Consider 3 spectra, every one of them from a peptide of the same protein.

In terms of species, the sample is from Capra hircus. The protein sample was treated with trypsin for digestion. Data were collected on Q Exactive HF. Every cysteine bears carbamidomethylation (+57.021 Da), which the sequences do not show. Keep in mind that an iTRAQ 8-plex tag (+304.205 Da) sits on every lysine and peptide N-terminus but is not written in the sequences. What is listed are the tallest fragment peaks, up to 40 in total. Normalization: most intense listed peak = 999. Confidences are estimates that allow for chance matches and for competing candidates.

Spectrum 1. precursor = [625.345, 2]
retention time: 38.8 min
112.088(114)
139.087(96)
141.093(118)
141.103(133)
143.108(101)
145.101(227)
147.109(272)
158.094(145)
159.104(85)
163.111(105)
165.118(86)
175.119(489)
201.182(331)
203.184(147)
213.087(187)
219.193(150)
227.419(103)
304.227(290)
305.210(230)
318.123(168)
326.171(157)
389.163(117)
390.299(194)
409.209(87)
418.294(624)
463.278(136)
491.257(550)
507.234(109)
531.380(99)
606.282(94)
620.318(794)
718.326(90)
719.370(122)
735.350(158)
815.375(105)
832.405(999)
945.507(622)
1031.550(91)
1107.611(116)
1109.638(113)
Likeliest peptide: LPDLTACR, 99%
Assigned peaks:
112.088(114) = R-NH3 immonium
139.087(96) = ?
141.093(118) = ?
141.103(133) = ?
143.108(101) = ?
145.101(227) = ?
147.109(272) = ?
158.094(145) = y1-NH3
159.104(85) = ?
163.111(105) = ?
165.118(86) = ?
175.119(489) = y1
201.182(331) = ?
203.184(147) = ?
213.087(187) = internal PD
219.193(150) = ?
227.419(103) = ?
304.227(290) = ?
305.210(230) = tag ion
318.123(168) = y2-NH3
326.171(157) = internal PDL
389.163(117) = y3-NH3
390.299(194) = a1
409.209(87) = ?
418.294(624) = b1
463.278(136) = ?
491.257(550) = ?
507.234(109) = y4
531.380(99) = ?
606.282(94) = ?
620.318(794) = y5
718.326(90) = y6-NH3
719.370(122) = ?
735.350(158) = y6
815.375(105) = y7-NH3
832.405(999) = y7
945.507(622) = ?
1031.550(91) = ?
1107.611(116) = ?
1109.638(113) = ?

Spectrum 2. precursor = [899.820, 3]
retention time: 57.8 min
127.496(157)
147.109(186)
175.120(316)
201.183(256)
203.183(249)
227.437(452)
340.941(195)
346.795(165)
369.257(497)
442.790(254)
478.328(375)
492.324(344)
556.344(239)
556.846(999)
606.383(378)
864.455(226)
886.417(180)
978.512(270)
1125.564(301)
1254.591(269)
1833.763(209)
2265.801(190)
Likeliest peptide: KFVEVMTEFNEAQTLFR, 99%
Assigned peaks:
127.496(157) = ?
147.109(186) = ?
175.120(316) = y1
201.183(256) = ?
203.183(249) = ?
227.437(452) = ?
340.941(195) = ?
346.795(165) = ?
369.257(497) = b1^2
442.790(254) = b2^2
478.328(375) = ?
492.324(344) = b3^2
556.344(239) = ?
556.846(999) = b4^2
606.383(378) = b5^2
864.455(226) = y7
886.417(180) = ?
978.512(270) = y8
1125.564(301) = y9
1254.591(269) = y10
1833.763(209) = ?
2265.801(190) = ?

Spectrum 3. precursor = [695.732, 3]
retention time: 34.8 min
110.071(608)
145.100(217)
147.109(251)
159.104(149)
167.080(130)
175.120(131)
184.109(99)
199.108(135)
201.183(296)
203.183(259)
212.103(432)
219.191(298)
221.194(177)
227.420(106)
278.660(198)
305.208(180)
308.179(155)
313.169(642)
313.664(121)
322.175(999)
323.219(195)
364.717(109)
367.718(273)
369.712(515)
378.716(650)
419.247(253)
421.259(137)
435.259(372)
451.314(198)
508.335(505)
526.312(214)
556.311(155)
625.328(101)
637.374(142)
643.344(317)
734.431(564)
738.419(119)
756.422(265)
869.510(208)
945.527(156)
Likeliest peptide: NHSIILSAPNPEGK, 99%
Assigned peaks:
110.071(608) = H immonium
145.100(217) = ?
147.109(251) = ?
159.104(149) = ?
167.080(130) = ?
175.120(131) = ?
184.109(99) = internal PN-CO
199.108(135) = ?
201.183(296) = ?
203.183(259) = ?
212.103(432) = internal PN
219.191(298) = ?
221.194(177) = ?
227.420(106) = ?
278.660(198) = b2^2
305.208(180) = tag ion
308.179(155) = ?
313.169(642) = b3-H2O^2
313.664(121) = b3-NH3^2
322.175(999) = b3^2
323.219(195) = ?
364.717(109) = ?
367.718(273) = y4^2
369.712(515) = b4-H2O^2
378.716(650) = b4^2
419.247(253) = b1
421.259(137) = ?
435.259(372) = b5^2
451.314(198) = y1
508.335(505) = y2
526.312(214) = b7-H2O^2
556.311(155) = b2
625.328(101) = b3-H2O
637.374(142) = y3
643.344(317) = b3
734.431(564) = y4
738.419(119) = b4-H2O
756.422(265) = b4
869.510(208) = b5
945.527(156) = y6

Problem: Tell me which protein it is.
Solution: Syntaxin 2 (STX2, A0A8C2RLG4).

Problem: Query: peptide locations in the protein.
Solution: LPDLTACR (5-12), NHSIILSAPNPEGK (56-69), KFVEVMTEFNEAQTLFR (125-141).

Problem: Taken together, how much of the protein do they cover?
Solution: 39 of 314 residues, which is 12%.